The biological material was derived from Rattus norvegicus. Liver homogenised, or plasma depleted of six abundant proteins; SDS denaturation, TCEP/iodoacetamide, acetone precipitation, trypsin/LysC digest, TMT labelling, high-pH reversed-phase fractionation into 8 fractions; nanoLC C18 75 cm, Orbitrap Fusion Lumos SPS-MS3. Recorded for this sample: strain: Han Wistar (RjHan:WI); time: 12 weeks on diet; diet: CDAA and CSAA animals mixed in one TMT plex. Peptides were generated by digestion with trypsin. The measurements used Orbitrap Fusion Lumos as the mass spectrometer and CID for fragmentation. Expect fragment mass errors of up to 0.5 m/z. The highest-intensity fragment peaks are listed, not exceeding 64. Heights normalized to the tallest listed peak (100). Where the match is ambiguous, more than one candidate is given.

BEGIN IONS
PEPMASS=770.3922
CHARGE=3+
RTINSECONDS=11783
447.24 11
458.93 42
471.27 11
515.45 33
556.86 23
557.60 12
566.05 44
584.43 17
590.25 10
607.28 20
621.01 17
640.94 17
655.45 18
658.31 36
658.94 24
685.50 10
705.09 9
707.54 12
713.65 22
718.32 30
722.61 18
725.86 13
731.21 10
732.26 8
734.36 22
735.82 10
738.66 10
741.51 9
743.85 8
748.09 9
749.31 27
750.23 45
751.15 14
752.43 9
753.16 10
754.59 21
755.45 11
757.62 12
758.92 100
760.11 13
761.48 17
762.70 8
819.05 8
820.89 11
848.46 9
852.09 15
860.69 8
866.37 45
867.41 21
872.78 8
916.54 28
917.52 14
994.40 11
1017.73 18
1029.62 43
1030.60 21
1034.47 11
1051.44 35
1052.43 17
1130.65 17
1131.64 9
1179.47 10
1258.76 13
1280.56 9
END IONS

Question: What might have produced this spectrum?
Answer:
#1 (tmt)-GALLANFLTQGQVC(cam)C(cam)NGTR (0.99)

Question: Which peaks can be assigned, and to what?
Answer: 447.24 (y4) | 607.28 (y5) | 866.37 (y7) | 994.40 (y8) | 1051.44 (y9) | 1179.47 (y10) | 1280.56 (y11) | 640.94 (y11^2+) | 471.27 (b3) | 584.43 (b4) | 655.45 (b5) | 916.54 (b7) | 458.93 (b7^2+) | 1029.62 (b8) | 515.45 (b8^2+) | 1130.65 (b9) | 566.05 (b9^2+) | 1258.76 (b10) | 658.31 (b11^2+) | 722.61 (b12^2+) | 852.09 (b14^2+) | 1017.73 (b17^2+) | 749.31 (y6-18) | 750.23 (y6-17) | 819.05 (y14-18^2+) | 752.43 (b6-17) | 556.86 (b9-18^2+) | 621.01 (b10-18^2+) | 741.51 (a6) | 590.25 (y10^2+ or y5-17) | 751.15 (y6-17 M+1) | 867.41 (y7 M+1) | 917.52 (b7 M+1) | 1030.60 (b8 M+1) | 1052.43 (y9 M+1) | 1131.64 (b9 M+1)

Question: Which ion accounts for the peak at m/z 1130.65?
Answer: It is b9 at m/z 1130.65: the first 9 residues (GALLANFLT), charge 1+.